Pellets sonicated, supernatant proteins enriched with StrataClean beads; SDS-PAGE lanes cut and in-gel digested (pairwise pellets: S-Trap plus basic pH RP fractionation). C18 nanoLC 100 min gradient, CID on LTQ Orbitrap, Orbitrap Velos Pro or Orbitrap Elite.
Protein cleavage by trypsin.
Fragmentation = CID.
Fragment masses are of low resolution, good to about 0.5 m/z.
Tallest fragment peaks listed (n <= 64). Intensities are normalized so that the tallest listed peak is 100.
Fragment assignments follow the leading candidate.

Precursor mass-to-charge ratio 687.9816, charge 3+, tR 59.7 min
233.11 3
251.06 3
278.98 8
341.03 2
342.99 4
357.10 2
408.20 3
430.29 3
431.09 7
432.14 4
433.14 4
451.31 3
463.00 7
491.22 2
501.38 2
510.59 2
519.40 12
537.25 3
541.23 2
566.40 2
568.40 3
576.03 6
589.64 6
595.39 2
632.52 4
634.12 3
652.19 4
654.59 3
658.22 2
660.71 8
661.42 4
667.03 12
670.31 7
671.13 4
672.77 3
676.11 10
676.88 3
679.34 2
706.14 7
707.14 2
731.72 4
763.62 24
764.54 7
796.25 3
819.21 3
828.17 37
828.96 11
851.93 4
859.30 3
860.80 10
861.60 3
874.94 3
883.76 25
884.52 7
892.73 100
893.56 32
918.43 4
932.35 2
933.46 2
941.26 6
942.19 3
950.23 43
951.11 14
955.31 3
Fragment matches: a2 (251.06), b2 (278.98), b3 (408.20), y3 (451.31), y8++ (519.40), b4 (537.25), y4 (566.40), y10++ (632.52), b5 (652.19), y12++ (763.62), y13++ (828.17), y14-H2O++ or y14-NH3++ (883.76), y14++ (892.73), y15++ (950.23)
Candidates, best first:
* YDEEDM(+15.99)IILTEKDFER (confidence 99%)
Mods: oxidation on M6; Chemical formula: C89H136N20O34S; Precursor error: -0.9 ppm; Explained intensity: 51%; Protein match: Uncharacterized protein (SAMN02745229_02497, A0A1M5ZNI9); Location: 1206-1221